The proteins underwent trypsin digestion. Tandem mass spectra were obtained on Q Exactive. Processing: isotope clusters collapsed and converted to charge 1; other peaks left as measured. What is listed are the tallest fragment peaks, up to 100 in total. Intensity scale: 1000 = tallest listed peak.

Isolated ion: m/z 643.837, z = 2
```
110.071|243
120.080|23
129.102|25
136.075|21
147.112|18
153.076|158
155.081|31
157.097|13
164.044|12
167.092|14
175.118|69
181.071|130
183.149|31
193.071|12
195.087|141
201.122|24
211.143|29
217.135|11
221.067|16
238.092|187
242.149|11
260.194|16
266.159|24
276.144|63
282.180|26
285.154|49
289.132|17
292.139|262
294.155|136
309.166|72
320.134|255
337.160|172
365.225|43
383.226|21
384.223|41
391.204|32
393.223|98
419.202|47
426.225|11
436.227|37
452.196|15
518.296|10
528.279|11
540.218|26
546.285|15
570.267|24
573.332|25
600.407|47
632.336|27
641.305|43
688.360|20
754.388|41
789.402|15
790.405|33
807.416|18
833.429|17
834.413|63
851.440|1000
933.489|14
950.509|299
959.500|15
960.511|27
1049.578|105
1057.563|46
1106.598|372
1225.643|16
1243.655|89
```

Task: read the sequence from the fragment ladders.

The neutral mass of the precursor (m/z 643.837, 2+) is 1285.659 Da.

y-ion series, C-terminus onward, starting at 19.018 (water plus a proton):
y1 175.118: +156.100 = R
y(n) 570.267: +395.149 = an unresolved gap
y(n) 641.305: +71.038 = A
y(n) 754.388: +113.083 = L/I
y(n) 851.440: +97.052 = P
y(n) 950.509: +99.069 = V
y(n) 1049.578: +99.069 = V
y(n) 1106.598: +57.020 = G
Gap between the last y ion and the whole peptide (MH+): 180.07 = H with the terminal +43.01

b ladder, read from the N-terminal end, beginning with a proton (1.007):
b1 181.071: +180.064 = H with the terminal +43.01
b2 238.092: +57.021 = G
b3 337.160: +99.068 = V
b4 436.227: +99.067 = V

Combined: (carb)-HGVVPLA<395.149>R. These steps give only the mass of each gap. L is written for L/I.

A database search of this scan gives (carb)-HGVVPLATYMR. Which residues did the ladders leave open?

TYM accounts for the 395.149 gap (calc. 395.151).
Total: 1285.660 Da calculated, 1285.659 Da from the precursor.

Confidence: 90%
Peak labels: H immonium (110.071), internal-GV-CO (129.102), Y immonium (136.075), a1 (153.076), internal-GV (157.097), y1 (175.118), b1 (181.071), internal-PL-CO (183.149), internal-PL (211.143), b2 (238.092), internal-PLA (282.180), y2-NH3 (289.132), a3 (309.166), b3 (337.160), internal-PLAT (383.226), y7 2+ (426.225), b4 (436.227), y3-NH3 (452.196), y4 (570.267), y5 (641.305), y6 (754.388), y7-H2O (833.429), y7-NH3 (834.413), y7 (851.440), y8-NH3 (933.489), y8 (950.509), y9 (1049.578), y10 (1106.598)